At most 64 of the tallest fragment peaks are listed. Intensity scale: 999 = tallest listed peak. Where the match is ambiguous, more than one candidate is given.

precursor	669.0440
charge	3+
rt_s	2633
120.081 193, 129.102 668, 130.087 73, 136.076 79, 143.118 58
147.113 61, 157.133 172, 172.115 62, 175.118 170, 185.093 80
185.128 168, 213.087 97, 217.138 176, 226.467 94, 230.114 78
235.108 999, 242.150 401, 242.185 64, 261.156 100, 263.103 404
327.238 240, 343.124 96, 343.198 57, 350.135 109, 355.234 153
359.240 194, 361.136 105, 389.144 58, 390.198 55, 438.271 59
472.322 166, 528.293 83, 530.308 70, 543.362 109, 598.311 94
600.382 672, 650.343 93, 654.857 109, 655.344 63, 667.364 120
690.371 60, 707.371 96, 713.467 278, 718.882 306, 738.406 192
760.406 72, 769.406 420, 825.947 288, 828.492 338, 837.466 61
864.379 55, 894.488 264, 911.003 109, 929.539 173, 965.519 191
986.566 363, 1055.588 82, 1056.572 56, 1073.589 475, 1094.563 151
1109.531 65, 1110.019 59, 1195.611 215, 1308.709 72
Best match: LAGLLTGALTEAGVAHQVQR - 99%
Precursor mass error: -0.7 ppm | Bond coverage: 16 of 19 | Measured neutral mass: 2004.110 Da
Peak assignments:
y1 175.118
y4 530.308
y5 667.364
y6 738.406
y7 837.466
y8 894.488
y9 965.519
y10 1094.563
y11 1195.611
y11++ 598.311
y12 1308.709
y12++ 654.857
y13++ 690.371
y14++ 718.882
y15++ 769.406
y16++ 825.947
y18++ 911.003
b2 185.128
b3 242.150
b4 355.234
y5-NH3 650.343
y15-H2O++ 760.406
a2 157.133
a4 327.238
TGA internal 230.114
LTGA internal 343.198
Likely co-fragmented peptide: DFSGTDLGAIAIR, 2+, precursor 668.35. Ions: b2 263.103, b3 350.135, y3 359.240, y4 472.322, y5 543.362, y6 600.382, y7 713.467, y8 828.492, y9 929.539, y10 986.566, y11 1073.589

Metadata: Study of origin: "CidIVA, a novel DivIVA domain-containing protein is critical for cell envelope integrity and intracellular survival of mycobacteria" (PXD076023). The protein sample was treated with trypsin for digestion. Fragmentation: HCD; instrument: orbitrap.